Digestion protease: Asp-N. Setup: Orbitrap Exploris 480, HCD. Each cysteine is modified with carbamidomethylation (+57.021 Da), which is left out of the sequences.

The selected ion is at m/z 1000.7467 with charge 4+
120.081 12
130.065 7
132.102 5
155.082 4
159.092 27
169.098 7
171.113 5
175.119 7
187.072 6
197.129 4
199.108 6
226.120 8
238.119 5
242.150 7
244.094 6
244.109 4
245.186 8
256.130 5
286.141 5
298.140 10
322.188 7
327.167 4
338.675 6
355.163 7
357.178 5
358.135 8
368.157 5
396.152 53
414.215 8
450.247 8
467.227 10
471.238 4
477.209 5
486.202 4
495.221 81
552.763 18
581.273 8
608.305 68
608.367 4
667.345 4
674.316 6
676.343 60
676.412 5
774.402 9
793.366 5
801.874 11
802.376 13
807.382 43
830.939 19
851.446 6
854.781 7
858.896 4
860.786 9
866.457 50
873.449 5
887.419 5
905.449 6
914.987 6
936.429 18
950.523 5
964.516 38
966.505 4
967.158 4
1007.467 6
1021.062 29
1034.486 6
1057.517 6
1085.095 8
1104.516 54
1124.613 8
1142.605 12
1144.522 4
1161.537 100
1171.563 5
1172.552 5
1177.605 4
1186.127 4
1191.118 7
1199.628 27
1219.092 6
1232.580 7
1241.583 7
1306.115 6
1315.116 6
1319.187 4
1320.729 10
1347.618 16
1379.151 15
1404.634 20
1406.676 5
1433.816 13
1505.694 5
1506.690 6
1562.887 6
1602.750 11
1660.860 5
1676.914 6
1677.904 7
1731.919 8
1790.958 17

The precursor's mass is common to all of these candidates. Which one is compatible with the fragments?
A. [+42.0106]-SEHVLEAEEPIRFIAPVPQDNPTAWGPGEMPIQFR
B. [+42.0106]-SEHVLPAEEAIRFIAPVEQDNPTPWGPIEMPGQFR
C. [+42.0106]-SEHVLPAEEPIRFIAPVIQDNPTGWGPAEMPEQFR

Option: C; peptide: [+42.0106]-SEHVLPAEEPIRFIAPVIQDNPTGWGPAEMPEQFR. Matched ions (b and y): 6 for A, 8 for B and 35 for C.

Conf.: very strong, 99%
Fragment ions:
ion	m/z
y10+	1161.537
b4+	495.221
b5+	608.305
y5+	676.343
y9+	1104.516
b3+	396.152
b15++	866.457
y6+	807.382
b17++	964.516
b18++	1021.062
imm W	159.092
b21++	1199.628
y12+	1404.634
b14++	830.939
y7+	936.429
y9++	552.763
y11+	1347.618
y14++ isotope	802.376
b20++	1142.605
imm F	120.081
y14+	1602.750
y14++	801.874
a4+	467.227
internal PAE	298.140
b13++	774.402
b15+	1731.919
y10++	581.273
b19++	1085.095
internal QDN	358.135
internal GPA	226.120
y3+	450.247
b21-NH3++	1191.118
internal PEQ	355.163
internal PA	169.098
y2+	322.188
internal IQ	242.150
y1+	175.119
y8+	1007.467
b9+	1034.486
internal PT	199.108
y5++	338.675
y13+ isotope	1506.690
internal QD	244.094
y11++	674.316
b8+	905.449
b16++	914.987
internal PT-CO	171.113
internal IQD	357.178
b14+	1660.860
internal PTG-H2O	238.119
internal PTG	256.130
y13+	1505.694
a3+	368.157
b8-H2O+	887.419
b4-H2O+	477.209
y14-NH3++	793.366
internal GW	244.109
internal GP	155.082
internal MPEQ	486.202
internal PV	197.129
internal PVIQDN	667.345
y15++	858.896
y10-NH3+	1144.522